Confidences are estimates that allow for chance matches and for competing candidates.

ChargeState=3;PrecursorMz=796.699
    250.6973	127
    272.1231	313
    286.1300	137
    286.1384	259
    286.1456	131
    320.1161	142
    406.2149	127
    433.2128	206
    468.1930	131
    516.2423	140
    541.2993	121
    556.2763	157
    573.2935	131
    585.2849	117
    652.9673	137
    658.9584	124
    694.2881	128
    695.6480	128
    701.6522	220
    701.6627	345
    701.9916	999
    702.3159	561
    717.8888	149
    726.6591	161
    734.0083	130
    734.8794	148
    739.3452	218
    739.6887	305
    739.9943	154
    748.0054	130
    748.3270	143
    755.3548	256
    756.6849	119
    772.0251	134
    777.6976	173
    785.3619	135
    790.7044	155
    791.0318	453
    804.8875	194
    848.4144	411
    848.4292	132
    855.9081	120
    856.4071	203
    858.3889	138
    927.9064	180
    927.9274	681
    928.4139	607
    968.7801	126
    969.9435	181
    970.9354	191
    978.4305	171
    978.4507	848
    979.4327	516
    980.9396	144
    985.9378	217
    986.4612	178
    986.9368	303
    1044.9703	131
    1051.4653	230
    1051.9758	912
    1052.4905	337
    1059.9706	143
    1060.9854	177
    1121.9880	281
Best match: unknown

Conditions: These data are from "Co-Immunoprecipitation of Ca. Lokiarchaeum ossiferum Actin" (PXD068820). Sample: Candidatus Lokiarchaeum ossiferum. Sample details: material: formaldehyde-crosslinked cell lysate; treatment: anti-Lokiactin antibody pull-down; extract: immunoprecipitation, on-bead digest. Proteins were cut into peptides with trypsin. Instrument for these spectra: timsTOF HT.